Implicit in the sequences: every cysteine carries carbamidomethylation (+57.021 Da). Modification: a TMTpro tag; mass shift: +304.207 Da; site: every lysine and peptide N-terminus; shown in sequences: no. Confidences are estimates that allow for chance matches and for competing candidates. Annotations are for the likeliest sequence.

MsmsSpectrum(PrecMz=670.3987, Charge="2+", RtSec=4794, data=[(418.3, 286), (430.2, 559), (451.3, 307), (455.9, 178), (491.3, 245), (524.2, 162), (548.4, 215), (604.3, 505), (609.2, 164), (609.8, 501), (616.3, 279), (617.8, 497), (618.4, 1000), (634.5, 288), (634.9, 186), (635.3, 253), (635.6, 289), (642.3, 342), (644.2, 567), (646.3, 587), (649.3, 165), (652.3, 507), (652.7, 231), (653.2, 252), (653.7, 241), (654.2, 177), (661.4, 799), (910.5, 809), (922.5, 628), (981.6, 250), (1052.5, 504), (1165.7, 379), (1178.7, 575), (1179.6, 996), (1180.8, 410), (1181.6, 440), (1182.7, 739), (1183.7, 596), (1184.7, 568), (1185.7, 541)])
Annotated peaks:
418.3: b1
430.2: y4
618.4: b3
661.4: precursor-H2O²⁺
910.5: b5
922.5: y8
981.6: b6
1052.5: b7
1165.7: b8
Match: LSLYEAALR
ID confidence: 99%
Molecular formula: C55[13C]7H103N13[15N]2O17; Theoretical neutral mass: 1338.7832 Da; Precursor mass error: -0.3 ppm; Share of listed intensity explained: 30%; Cleavages seen: 6 of 8; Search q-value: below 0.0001; Source protein: Transcriptional regulator, TetR family (KY5_2218, A0A291Q6U5); Residues: 58-66; Organism: Streptomyces formicae; Observed mass: 1338.783 Da

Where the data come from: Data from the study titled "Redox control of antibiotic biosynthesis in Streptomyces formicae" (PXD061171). Biological source: Streptomyces formicae. Sample conditions: material: whole-cell biomass; medium: SFM agar; time: 5 days growth. The proteins were cleaved with trypsin. Mass spectrometer Orbitrap Eclipse, fragmentation CID. Fragment m/z values are accurate only to about 0.5.